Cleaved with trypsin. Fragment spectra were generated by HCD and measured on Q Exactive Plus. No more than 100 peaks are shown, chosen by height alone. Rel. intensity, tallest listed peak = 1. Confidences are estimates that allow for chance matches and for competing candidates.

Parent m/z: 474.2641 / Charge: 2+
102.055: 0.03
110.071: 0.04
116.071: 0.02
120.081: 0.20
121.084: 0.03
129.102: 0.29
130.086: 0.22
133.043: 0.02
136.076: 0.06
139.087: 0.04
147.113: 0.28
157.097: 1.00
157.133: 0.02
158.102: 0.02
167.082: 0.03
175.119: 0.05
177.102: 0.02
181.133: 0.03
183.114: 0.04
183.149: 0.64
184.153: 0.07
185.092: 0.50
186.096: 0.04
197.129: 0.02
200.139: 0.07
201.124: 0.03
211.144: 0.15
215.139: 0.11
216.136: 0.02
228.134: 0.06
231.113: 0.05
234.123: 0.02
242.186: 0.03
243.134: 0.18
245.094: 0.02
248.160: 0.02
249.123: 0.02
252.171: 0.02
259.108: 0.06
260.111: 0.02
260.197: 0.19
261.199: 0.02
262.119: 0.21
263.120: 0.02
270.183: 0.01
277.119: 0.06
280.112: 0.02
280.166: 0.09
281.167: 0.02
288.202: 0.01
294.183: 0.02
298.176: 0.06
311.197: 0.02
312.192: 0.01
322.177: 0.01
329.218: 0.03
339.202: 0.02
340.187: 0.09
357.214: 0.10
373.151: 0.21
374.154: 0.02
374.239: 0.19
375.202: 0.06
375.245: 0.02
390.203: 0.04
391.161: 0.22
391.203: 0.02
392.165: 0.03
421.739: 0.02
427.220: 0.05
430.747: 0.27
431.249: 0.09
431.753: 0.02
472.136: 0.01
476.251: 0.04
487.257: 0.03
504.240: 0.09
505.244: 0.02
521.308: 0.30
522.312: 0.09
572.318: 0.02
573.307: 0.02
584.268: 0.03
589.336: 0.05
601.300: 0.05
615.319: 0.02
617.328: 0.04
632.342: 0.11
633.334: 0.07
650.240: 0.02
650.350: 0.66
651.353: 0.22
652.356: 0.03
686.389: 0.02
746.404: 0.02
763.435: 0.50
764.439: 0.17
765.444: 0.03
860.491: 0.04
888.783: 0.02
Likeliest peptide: no reliable match
Neutral mass: 946.514 Da